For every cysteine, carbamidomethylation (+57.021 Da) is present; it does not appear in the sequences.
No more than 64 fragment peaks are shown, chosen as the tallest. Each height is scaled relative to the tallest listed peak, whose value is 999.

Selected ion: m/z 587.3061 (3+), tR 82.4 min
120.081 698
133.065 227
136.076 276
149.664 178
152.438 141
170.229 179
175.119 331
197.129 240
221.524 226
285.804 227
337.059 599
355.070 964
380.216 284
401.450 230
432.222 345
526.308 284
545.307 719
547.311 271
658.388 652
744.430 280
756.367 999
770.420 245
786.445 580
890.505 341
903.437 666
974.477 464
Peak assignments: 120.081 immonium F, 175.119 y1, 432.222 y3, 526.308 b4, 545.307 y4, 658.388 y5, 756.367 b6, 786.445 y6, 903.437 b7, 974.477 b8
Best candidate: RQLQDDFAQLLQER
Estimated confidence: 99%
Modified residues: none
Formula: C75H122N24O25
Theoretical neutral mass: 1758.9013 Da
Mass error: -2.7 ppm
Intensity explained: 54%
Bond coverage: 8 of 13
Species: Homo sapiens
Precursor neutral mass: 1758.896 Da
Stretches of unproven order: R1-Q4, Q12-E13

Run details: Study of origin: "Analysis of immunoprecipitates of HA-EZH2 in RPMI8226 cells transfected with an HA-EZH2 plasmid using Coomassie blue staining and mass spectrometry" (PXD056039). Sample: Homo sapiens. Anti-HA immunoprecipitation from HA-EZH2-transfected RPMI8226 cells; SDS-PAGE, Coomassie-stained bands excised, reduced/alkylated, trypsin digested; nano-LC-MS/MS on LTQ Orbitrap with 1100 HPLC. The sample: strain: RPMI8226; material: myeloma cell line immunoprecipitate; genotype: transfected with HA-EZH2 plasmid; treatment: anti-HA immunoprecipitation (bait HA-EZH2); extract: anti-HA immunoprecipitate, SDS-PAGE gel band, trypsin digest. Protein digestion was performed with trypsin. MS2 spectra: HCD, acquired on LTQ Orbitrap.